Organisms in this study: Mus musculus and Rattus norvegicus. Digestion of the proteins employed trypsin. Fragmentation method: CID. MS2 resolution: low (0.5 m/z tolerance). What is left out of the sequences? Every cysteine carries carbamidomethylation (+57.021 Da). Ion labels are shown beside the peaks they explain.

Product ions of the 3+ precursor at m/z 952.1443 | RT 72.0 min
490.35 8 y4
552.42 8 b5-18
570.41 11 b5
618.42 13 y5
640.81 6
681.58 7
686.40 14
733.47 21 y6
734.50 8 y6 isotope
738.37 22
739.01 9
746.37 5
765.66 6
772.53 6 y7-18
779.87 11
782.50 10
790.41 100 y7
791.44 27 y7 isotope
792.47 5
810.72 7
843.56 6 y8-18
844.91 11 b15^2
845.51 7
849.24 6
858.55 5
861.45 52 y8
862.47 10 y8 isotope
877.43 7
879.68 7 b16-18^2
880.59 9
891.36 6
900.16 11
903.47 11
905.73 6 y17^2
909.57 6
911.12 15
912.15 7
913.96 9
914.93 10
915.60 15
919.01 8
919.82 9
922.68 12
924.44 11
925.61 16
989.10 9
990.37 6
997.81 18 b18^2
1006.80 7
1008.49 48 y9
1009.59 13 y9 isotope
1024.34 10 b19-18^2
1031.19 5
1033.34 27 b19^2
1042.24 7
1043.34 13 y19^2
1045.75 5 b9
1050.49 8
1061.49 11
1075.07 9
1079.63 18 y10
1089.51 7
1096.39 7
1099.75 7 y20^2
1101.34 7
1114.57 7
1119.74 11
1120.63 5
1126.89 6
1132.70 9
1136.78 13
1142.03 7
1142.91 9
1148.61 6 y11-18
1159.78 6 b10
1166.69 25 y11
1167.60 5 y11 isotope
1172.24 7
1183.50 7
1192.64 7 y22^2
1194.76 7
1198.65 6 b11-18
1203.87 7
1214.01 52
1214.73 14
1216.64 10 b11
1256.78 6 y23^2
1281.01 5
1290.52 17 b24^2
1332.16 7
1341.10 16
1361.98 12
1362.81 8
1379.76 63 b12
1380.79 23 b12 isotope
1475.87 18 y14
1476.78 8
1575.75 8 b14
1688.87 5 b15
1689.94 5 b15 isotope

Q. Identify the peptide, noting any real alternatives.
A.
1. QTIQVSLM(ox)QNGYPVISAFAGDQDVTR, very strong

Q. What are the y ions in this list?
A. y4, y5, y6, y7, y8, y9, y10, y11, y14, y17, y19, y20, y22 and y23.

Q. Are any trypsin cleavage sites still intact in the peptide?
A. There are none.

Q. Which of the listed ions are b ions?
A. b5, b9, b10, b11, b12, b14, b15, b18, b19 and b24.